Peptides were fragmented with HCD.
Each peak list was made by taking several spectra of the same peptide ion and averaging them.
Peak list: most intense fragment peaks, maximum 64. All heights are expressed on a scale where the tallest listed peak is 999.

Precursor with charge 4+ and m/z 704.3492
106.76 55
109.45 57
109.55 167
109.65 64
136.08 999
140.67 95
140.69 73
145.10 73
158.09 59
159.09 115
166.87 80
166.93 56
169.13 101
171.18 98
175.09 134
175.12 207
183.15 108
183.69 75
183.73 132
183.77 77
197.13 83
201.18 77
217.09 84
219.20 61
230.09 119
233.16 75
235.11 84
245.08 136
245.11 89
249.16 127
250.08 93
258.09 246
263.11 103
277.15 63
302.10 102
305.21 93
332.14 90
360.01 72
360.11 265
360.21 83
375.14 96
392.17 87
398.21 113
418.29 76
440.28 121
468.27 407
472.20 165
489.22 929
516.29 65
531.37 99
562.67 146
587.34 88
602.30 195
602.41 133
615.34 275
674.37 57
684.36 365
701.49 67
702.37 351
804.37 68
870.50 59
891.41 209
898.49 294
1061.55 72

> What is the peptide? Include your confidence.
{"[+304.2054]-YFSPVYLFDEGSTISW[+15.9949]IPC[+57.0215]GR": "99%"}

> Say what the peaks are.
136.08 imm Y; 489.22 y4; 468.27 b1; 684.36 b3-H2O; 702.37 b3; 898.49 b5; 615.34 b2; 258.09 PC[+57.0215] internal; 891.41 y7; 175.12 y1; 602.30 y5; 472.20 y4-NH3; 245.08 DE internal; 249.16 YL-CO internal; 440.28 a1; 230.09 PC[+57.0215]-CO internal; 159.09 imm W; 263.11 FD internal; 302.10 DEG internal; 169.13 PV-CO internal; 375.14 y3-NH3; 305.21 tag ion; 245.11 y4(2+); 392.17 y3; 235.11 FS internal; 197.13 PV internal; 1061.55 b6; 804.37 y6; 277.15 YL internal; 870.50 a5; 158.09 y1-NH3; 674.37 a3